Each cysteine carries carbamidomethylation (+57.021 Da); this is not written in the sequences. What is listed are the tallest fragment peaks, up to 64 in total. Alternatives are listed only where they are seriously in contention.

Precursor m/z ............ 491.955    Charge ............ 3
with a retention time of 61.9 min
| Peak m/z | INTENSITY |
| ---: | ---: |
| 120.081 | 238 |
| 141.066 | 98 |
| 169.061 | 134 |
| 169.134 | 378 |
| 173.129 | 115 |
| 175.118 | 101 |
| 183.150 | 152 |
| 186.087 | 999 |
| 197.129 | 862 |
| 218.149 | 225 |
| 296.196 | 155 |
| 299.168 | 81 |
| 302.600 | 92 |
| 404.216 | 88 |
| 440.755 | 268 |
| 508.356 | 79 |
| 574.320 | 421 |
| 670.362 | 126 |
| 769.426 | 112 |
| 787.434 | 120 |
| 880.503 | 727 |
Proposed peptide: ANLPVVPIGHVTTR (probable)
Backbone bonds with an ion: 5 of 13
Labelled peaks: 186.09 [b2], 197.13 [PV internal], 880.50 [y8], 169.13 [PV-CO internal], 440.76 [y8^2], 296.20 [PVV internal], 169.06 [b2-NH3], 670.36 [y6], 175.12 [y1], 299.17 [b3]

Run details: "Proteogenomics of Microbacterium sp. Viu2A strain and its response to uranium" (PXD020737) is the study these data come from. The sample originates from Microbacterium sp. Conditions of this sample: strain: Viu2A. The proteins underwent trypsin digestion. Note that the instrument was Q Exactive HF.